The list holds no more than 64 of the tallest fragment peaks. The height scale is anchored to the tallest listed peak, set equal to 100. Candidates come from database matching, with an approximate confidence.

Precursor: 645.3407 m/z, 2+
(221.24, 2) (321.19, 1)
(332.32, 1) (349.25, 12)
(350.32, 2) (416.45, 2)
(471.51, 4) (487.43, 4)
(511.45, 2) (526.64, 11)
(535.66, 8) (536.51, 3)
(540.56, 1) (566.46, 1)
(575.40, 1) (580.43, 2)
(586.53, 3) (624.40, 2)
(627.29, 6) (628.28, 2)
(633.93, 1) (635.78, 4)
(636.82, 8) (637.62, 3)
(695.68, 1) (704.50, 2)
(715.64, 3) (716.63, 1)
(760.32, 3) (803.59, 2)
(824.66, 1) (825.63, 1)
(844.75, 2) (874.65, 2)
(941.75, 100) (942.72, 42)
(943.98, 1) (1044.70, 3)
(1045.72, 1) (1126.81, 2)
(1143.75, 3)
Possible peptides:
#1 YGQPEEVAGLVK (confidence 99%)
Chemical formula: C58H92N14O19 | Error: +0.4 ppm | Measured neutral mass: 1288.667 Da | Residues whose order the peaks leave open: Y1-G2, G9-L10
Fragment assignments: y4 (416.45), y5 (487.43), y6 (586.53), y7 (715.64), y8 (844.75), y9 (941.75), y9^2 (471.51), y10^2 (535.66), b3 (349.25), b6 (704.50), b10 (1044.70), b11 (1143.75), y10-H2O^2 (526.64), precursor-H2O^2 (636.82), b3+i (350.32), y7+i (716.63), y9+i (942.72), b10+i (1045.72)

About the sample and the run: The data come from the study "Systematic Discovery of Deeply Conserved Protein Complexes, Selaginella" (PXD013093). Organism: Selaginella moellendorffii. Sample conditions: run type: fraction series; material: green tissue; extract: native protein extract, size exclusion chromatography; fraction: SEC fraction 26. Digestion was done with trypsin. MS instrument: Orbitrap Fusion Lumos. Fragment masses are of low resolution, good to about 0.5 m/z.